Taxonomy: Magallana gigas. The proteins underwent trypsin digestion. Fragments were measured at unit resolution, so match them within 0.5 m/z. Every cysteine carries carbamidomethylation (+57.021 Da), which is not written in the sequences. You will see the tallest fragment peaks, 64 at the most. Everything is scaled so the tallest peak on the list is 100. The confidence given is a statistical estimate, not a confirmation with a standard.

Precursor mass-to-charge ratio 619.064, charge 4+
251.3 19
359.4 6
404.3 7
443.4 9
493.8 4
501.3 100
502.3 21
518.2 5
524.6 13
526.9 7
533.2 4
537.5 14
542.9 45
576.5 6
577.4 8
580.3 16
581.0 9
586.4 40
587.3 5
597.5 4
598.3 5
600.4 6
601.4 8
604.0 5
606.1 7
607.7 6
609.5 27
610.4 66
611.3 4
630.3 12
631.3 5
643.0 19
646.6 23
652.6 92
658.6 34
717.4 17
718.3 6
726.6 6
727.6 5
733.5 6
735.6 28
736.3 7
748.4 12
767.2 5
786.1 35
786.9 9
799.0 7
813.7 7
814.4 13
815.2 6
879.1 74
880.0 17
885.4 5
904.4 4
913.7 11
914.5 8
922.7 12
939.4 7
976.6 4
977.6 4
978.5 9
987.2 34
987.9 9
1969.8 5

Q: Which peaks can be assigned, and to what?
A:
m/z 404.3: y3 +QTR
m/z 501.3: y4 +P
m/z 251.3: y4++
m/z 630.3: y5 +E
m/z 717.4: y6 +S
m/z 359.4: y6++
m/z 646.6: y12++
m/z 976.6: y18++
m/z 735.6: b14++
m/z 786.1: b15++ +T
m/z 524.6: b15+++
m/z 814.4: b16++ +G
m/z 879.1: b17++ +E
m/z 586.4: b17+++
m/z 922.7: b18++ +S
m/z 987.2: b19++ +E
m/z 658.6: b19+++
m/z 733.5: b21+++ +PQ
m/z 767.2: b22+++ +T
m/z 885.4: y8-H2O
m/z 577.4: y16-H2O+++
m/z 748.4: y21-H2O+++
m/z 537.5: b16-H2O+++
m/z 913.7: b18-H2O++
m/z 609.5: b18-H2O+++
m/z 652.6: b19-H2O+++
m/z 502.3: y4 isotope
m/z 631.3: y5 isotope
m/z 718.3: y6 isotope

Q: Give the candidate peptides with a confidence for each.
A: VITAHGFKVDNSSLTGESEPQTR
Confidence: 99%
Runners-up: none

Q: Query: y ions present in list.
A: y3, y4, y5, y6, y12 and y18.

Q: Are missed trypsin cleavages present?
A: Missed sites: 1, after K8.